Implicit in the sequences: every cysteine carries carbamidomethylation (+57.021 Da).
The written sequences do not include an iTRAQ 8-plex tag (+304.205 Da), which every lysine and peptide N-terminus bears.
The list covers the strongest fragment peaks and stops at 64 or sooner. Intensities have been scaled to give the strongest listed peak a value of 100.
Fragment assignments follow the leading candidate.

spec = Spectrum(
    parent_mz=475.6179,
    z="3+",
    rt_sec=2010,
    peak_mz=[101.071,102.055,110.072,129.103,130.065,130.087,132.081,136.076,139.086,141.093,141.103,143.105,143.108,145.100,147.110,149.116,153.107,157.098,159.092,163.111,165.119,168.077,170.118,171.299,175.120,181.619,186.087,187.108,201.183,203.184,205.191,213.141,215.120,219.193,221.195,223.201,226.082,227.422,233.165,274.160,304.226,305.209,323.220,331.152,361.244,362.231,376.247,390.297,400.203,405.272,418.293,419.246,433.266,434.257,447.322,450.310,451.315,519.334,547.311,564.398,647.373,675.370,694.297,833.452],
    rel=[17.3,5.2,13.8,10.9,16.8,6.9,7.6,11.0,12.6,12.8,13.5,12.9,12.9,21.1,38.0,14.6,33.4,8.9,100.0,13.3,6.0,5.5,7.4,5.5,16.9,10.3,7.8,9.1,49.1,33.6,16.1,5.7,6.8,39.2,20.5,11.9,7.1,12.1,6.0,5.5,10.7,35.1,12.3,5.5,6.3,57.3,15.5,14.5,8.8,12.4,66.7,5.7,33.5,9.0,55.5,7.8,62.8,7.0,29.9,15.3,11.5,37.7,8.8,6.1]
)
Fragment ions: 451.32 [y1 +K] | 564.40 [y2 +I] | 362.23 [b1 +G] | 433.27 [b2 +A] | 547.31 [b3 +N] | 675.37 [b4 +Q] | 405.27 [a2] | 647.37 [a4] | 101.07 [immonium Q] | 159.09 [immonium W] | 305.21 [tag ion]
Assignment: GANQWIK
Match probability: 99%
Molecular formula: C51[13C]14H105N17[15N]2O16
Calculated mass: 1423.8397 Da
Backbone bonds with an ion: 6 of 6
Neutral mass: 1423.832 Da

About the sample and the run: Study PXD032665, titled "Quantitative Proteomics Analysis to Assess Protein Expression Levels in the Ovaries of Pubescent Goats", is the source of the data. Sample organism: Capra hircus. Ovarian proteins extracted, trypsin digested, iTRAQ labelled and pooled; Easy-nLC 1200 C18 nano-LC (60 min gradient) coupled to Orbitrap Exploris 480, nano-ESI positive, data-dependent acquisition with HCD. Cleaved with trypsin.